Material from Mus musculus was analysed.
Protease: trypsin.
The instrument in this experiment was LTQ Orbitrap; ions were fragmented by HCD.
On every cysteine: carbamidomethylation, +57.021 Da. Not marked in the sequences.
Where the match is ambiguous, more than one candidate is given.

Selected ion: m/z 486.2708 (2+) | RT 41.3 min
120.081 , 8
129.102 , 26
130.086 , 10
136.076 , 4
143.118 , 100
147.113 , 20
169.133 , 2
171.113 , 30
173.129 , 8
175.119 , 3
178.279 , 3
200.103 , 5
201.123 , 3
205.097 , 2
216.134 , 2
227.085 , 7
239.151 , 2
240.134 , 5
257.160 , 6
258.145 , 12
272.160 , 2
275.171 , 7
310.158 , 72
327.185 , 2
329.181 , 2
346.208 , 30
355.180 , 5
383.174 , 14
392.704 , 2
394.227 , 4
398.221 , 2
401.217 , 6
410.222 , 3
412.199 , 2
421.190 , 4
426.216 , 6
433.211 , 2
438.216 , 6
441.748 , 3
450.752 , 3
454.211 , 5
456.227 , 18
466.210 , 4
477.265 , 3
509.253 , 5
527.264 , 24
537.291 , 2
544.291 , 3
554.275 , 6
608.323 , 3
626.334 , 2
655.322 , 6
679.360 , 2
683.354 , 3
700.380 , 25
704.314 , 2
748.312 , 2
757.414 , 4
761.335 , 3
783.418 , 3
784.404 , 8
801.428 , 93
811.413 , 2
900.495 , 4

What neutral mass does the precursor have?
The expression (m/z − 1.00728) × 2 evaluates to 970.527 Da.

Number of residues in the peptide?
It contains 7 residues.

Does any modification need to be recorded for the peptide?
Yes, it carries biotinylation on K4.

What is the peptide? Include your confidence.
* AVTK(bio)AQK (0.90)

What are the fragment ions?
143.118 = a2, 801.428 = y5, 346.208 = y3, 171.113 = b2, 129.102 = y1-H2O, 700.380 = y4, 527.264 = int(TK(bio)A), 147.113 = y1, 456.227 = int(TK(bio)), 258.145 = y2-NH3, 130.086 = y1-NH3, 173.129 = int(VT-CO), 784.404 = y5-NH3, 275.171 = y2, 655.322 = int(TK(bio)AQ), 401.217 = y5²⁺, 426.216 = int(K(bio)A), 438.216 = int(TK(bio)-H2O), 257.160 = y2-H2O, 554.275 = int(K(bio)AQ), 509.253 = int(TK(bio)A-H2O), 200.103 = int(AQ), 900.495 = y6, 683.354 = y4-NH3, 608.323 = b4-H2O, 201.123 = int(VT), 477.265 = precursor-H2O²⁺, 783.418 = y5-H2O, 450.752 = y6²⁺, 441.748 = y6-H2O²⁺, 392.704 = y5-NH3²⁺, 398.221 = int(K(bio)A-CO), 626.334 = b4, 272.160 = b3, 679.360 = b5-H2O, 329.181 = y3-NH3

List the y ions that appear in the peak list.
y1, y2, y3, y4, y5 and y6.

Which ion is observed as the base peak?
For m/z 143.118, the assignment is a2: the first 2 residues (AV), charge 1+, minus CO.